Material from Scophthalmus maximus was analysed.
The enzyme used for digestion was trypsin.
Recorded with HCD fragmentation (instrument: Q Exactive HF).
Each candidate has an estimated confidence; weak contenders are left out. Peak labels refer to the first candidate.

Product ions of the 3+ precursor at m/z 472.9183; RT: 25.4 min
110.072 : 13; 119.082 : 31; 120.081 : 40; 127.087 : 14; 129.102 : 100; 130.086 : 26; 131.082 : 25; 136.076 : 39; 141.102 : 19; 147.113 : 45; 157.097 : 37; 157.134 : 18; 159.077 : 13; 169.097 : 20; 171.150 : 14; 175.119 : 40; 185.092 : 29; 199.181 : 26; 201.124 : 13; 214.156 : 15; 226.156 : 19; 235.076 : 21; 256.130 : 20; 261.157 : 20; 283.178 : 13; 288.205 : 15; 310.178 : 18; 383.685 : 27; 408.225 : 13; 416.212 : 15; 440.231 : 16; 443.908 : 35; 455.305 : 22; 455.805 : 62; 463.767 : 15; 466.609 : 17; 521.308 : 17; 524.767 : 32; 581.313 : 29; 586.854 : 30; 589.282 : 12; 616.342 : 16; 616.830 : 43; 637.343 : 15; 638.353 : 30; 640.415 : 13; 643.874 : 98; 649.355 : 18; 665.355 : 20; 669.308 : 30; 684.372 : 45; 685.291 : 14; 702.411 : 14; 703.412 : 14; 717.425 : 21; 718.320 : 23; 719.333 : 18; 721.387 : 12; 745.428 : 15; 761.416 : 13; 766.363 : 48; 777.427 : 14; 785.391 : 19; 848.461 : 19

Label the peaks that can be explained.
y1 +K	147.113
y2 +Y	310.178
y5 +PMM	669.308
y6 +P	766.363
y6++	383.685
y9++ +GPK	524.767
y10++ +L	581.313
y11++ +A	616.830
y12++ +P	665.355
y12+++	443.908
b2 +SP	185.092
b3 +A	256.130
y1-H2O	129.102
y1-NH3	130.086
b5-H2O	408.225
a2	157.097
GPK internal	283.178
Imm-Y	136.076

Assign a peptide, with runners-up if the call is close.
SPALGPKPPMMYK
Chance of being right: 0.99